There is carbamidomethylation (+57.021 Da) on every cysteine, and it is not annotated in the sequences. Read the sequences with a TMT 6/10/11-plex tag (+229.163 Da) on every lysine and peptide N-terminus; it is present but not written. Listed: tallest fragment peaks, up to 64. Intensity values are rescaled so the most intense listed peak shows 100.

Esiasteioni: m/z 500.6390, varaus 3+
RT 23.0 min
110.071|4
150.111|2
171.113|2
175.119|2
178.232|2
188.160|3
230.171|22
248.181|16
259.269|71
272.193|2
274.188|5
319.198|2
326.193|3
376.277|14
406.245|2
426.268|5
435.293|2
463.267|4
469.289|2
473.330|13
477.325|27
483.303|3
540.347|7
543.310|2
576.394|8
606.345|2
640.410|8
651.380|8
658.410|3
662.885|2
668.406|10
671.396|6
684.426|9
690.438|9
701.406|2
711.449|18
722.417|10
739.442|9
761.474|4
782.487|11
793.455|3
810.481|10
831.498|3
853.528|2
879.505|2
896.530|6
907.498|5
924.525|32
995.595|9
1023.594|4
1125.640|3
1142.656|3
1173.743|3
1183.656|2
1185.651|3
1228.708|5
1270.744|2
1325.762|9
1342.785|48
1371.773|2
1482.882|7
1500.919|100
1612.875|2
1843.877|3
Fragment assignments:
376.277	y1 +K
477.325	y2 +T
576.394	y3 +V
690.438	y4 +N
761.474	y5 +A
540.347	b3 +RGP
668.406	b4 +Q
739.442	b5 +A
810.481	b6 +A
924.525	b7 +N
1023.594	b8 +V
426.268	b2-NH3
651.380	b4-NH3
326.193	b4-NH3^2
722.417	b5-NH3
793.455	b6-NH3
907.498	b7-NH3
640.410	a4
711.449	a5
782.487	a6
896.530	a7
995.595	a8
230.171	cleaved tag
Putative peptide: RGPQAANVTK
Estimated probability: 0.99
Modified residues: only the fixed ones | Molecular formula: C59[13C]8H116N18[15N]2O18 | Bonds covered: 7 of 9 | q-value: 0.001 | Taxon: Bacillus subtilis | Measured neutral mass: 1498.895 Da | Termini: one end was not made by the enzyme | Order not shown by the fragments: R1-P3

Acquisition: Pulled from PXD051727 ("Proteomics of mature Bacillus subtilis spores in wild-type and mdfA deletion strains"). The sample was obtained from Bacillus subtilis PY79. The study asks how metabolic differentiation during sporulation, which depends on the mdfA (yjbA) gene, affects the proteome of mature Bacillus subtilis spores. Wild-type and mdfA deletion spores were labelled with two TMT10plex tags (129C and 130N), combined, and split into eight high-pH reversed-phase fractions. Conditions of this sample: strain: PY79; material: mature spores; extract: high pH reversed-phase peptide fraction; fraction: 7. Proteins were cut into peptides with trypsin. Spectrometer: Orbitrap Fusion.